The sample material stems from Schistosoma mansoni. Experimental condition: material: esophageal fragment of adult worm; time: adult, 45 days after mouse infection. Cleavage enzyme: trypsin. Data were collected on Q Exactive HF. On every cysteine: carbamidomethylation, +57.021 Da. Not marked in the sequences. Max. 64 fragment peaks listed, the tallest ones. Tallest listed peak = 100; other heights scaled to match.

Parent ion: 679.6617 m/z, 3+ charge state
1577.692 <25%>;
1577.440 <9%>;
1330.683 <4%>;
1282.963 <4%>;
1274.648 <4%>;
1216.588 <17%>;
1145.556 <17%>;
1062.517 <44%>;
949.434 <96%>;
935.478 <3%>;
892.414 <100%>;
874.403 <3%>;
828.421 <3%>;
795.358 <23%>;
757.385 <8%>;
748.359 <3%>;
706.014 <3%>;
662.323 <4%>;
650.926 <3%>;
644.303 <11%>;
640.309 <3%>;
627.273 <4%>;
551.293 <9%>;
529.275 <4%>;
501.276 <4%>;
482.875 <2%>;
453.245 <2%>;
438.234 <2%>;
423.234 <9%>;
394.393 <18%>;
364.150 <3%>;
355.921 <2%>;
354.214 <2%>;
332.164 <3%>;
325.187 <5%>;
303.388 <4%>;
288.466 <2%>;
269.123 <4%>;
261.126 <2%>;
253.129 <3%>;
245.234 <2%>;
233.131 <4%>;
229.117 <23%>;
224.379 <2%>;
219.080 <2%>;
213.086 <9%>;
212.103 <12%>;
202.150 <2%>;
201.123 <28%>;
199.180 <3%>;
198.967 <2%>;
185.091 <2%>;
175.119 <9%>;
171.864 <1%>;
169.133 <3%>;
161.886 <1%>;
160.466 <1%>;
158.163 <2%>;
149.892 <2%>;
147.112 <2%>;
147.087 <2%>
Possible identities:
- VEFGPNLAM(+15.99)LGPDEQFTR 0.99
Mods: oxidation on M9 | Precursor error: -2.0 ppm | Bonds covered: 11 of 17 | Order not fixed by the main ion series: V1-E2, F3-N6, D13-E14, F16-T17
Explained peaks: y1 (175.12); y3 (423.23); y4 (551.29); y6 (795.36); y7 (892.41); y8 (949.43); y9 (1062.52); b2 (229.12); b6 (644.30); b7 (757.39); b8 (828.42); b11 (1145.56); y5-H2O (662.32); y7-H2O (874.40); y11-CH4SO (1216.59); b6-NH3 (627.27); a2 (201.12); int(PD-CO) (185.09); int(PN) (212.10); int(PD) (213.09); int(AM(+15.99)) (219.08); int(M(+15.99)L-CO) (233.13); int(M(+15.99)L) (261.13); int(GPN) (269.12); int(PNL) (325.19); int(LAM(+15.99)) (332.16)